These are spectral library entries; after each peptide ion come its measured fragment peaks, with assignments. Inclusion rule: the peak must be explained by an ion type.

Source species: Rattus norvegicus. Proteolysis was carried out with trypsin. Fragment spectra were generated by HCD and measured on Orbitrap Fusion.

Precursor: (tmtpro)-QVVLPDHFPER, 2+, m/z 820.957
<pre>
175.119  15 [y1]
227.103  3 [internal PE]
257.139  2 [internal HF-CO]
285.135  6 [internal HF]
305.215  9 [tag ion]
350.146  4 [internal PDH]
384.188  11 [y3-NH3]
401.214  14 [y3]
405.278  5 [a1]
433.273  29 [b1]
497.214  5 [internal PDHF]
504.346  5 [a2]
531.256  4 [y4-NH3]
532.341  20 [b2]
547.320  5 [b7^2]
548.282  7 [y4]
603.415  5 [a3]
631.409  28 [b3]
668.314  5 [y5-NH3]
685.341  100 [y5]
716.498  3 [a4]
744.493  21 [b4]
811.951  2 [precursor-H2O^2]
812.446  3 [precursor-NH3^2]
897.420  14 [y7]
956.572  12 [b6]
1010.503  7 [y8]
1093.631  3 [b7]
1109.572  8 [y9]
1208.640  9 [y10]
</pre>
Confidence: near certain

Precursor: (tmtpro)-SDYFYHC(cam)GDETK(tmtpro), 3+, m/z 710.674
<pre>
120.081  31 [immonium F]
136.076  60 [immonium Y]
273.135  7 [internal YH-CO]
298.097  14 [internal HC(cam)]
301.129  10 [internal YH]
305.214  39 [tag ion]
333.086  10 [internal C(cam)GD]
392.247  8 [b1]
451.320  46 [y1]
470.145  8 [internal HC(cam)GD]
507.273  52 [b2]
552.367  26 [y2]
559.267  7 [b6^2]
575.777  21 [y7^2]
642.341  11 [a3]
663.400  8 [y3-H2O]
670.336  69 [b3]
681.410  27 [y3]
725.307  15 [b9^2]
789.410  23 [a4]
796.438  7 [y4]
817.405  100 [b4]
853.458  33 [y5]
952.473  25 [a5]
980.468  75 [b5]
1013.489  31 [y6]
1150.549  9 [y7]
</pre>
Confidence: near certain

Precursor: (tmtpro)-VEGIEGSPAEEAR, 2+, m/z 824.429
<pre>
158.092  14 [y1-NH3]
169.097  13 [internal PA]
175.119  56 [y1]
229.130  13 [y2-NH3]
246.156  100 [y2]
259.092  7 [internal EE]
298.140  26 [internal PAE]
305.214  69 [tag ion]
375.199  50 [y3]
376.288  60 [a1]
404.283  75 [b1]
427.182  18 [internal PAEE]
498.220  7 [internal PAEEA]
533.326  34 [b2]
590.347  29 [b3]
655.304  22 [y6-NH3]
672.331  35 [y6]
675.435  20 [a4]
703.431  38 [b4]
759.363  7 [y7]
815.423  28 [precursor-H2O^2]
816.384  87 [y8]
832.473  22 [b5]
889.493  11 [b6]
945.426  31 [y9]
948.531  10 [a7]
958.517  18 [b7-H2O]
976.527  38 [b7]
1058.508  6 [y10]
1115.531  72 [y11]
1226.563  11 [y12-H2O]
1244.575  60 [y12]
1402.702  6 [b11]
</pre>
Confidence: near certain